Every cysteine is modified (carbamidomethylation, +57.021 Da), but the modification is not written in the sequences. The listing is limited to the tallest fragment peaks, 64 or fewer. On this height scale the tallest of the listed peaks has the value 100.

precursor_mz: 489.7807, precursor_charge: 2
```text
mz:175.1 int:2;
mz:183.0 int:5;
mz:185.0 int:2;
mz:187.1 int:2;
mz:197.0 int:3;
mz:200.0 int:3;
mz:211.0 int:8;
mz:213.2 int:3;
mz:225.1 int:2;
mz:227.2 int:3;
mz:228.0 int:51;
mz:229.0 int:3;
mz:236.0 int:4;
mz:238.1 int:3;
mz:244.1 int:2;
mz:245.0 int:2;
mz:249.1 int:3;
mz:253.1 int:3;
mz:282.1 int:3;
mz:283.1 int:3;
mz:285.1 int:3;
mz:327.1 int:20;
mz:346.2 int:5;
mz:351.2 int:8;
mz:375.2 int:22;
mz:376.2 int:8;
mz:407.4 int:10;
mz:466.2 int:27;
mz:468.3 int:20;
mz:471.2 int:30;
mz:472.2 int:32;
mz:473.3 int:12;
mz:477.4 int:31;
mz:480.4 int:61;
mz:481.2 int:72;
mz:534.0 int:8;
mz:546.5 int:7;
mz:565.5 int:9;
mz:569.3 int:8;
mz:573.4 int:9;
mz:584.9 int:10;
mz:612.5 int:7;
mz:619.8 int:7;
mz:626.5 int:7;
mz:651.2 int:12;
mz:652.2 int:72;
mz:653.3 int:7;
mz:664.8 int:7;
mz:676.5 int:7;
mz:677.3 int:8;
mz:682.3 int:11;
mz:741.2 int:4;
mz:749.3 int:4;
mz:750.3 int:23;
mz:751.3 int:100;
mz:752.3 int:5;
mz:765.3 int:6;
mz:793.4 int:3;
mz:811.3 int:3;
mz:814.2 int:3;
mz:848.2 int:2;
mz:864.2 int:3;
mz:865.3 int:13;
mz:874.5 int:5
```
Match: LNVWDLSK[Label:2H(4)]
Match confidence: 99%
Mods: a SILAC label on K8
Molecular formula: C45H67[2H]4N11O13
Calculated mass: 977.5484 Da
Matched intensity: 46%
Bond coverage: 6 of 7
Precursor neutral mass: 977.547 Da
Fragment ions: 200.0 = a2; 211.0 = b2-NH3; 228.0 = b2; 238.1 = y2; 327.1 = b3; 351.2 = y3; 466.2 = y4; 480.4 = precursor-H2O²⁺; 652.2 = y5; 653.3 = y5 isotope; 741.2 = b6; 751.3 = y6; 752.3 = y6 isotope; 811.3 = b7-NH3; 865.3 = y7

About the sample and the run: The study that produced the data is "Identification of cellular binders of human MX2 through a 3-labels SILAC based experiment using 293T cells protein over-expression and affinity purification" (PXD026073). In terms of species, the sample is from Homo sapiens. Sample details: strain: 293T; material: cell lysate; extract: streptavidin affinity purification. Cleaved with trypsin. Spectra from LTQ Orbitrap Velos. Fragment tolerance: 0.5 m/z.